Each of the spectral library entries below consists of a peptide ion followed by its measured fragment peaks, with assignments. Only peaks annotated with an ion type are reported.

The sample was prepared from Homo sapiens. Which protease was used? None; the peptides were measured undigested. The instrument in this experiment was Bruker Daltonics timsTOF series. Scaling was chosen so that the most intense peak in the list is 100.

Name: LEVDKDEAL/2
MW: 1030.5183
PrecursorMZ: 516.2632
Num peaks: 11
458.224 12 int VDKD
575.294 8 y5
672.315 8 y6-H2O
690.323 18 y6
789.392 100 y7
801.387 13 a7
829.386 12 b7
872.434 8 a8
882.417 12 b8-H2O
900.424 29 b8
918.432 37 y8
Certainty: almost certain